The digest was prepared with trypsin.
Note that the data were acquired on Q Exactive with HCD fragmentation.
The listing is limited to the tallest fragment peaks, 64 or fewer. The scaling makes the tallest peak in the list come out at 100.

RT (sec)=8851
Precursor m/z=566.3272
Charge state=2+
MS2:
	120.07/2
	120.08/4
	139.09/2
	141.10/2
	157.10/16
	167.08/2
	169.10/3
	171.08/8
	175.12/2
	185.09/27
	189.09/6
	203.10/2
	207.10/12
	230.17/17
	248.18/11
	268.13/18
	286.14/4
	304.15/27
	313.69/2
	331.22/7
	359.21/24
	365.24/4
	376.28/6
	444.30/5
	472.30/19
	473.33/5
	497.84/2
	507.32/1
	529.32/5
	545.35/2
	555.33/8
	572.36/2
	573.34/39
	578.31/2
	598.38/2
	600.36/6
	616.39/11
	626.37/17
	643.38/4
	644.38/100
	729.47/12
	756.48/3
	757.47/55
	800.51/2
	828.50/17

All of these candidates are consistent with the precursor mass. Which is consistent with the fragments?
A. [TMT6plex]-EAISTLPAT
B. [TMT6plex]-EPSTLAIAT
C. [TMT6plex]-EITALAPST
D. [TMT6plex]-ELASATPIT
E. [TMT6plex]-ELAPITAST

Candidate C.

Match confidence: 99%
Peaks accounted for: y1+ 120.07 | int(AP-CO) 141.10 | int(PS-CO) 157.10 | int(PS-H2O) 167.08 | int(AP) 169.10 | int(PS) 185.09 | y2-H2O+ 189.09 | y2+ 207.10 | intact tag 230.17 | y3-H2O+ 286.14 | y3+ 304.15 | a1+ 331.22 | b1+ 359.21 | a2+ 444.30 | b2+ 472.30 | a3+ 545.35 | b3-H2O+ 555.33 | b3+ 573.34 | a4+ 616.39 | b4-H2O+ 626.37 | b4+ 644.38 | a5+ 729.47 | b5+ 757.47 | a6+ 800.51 | b6+ 828.50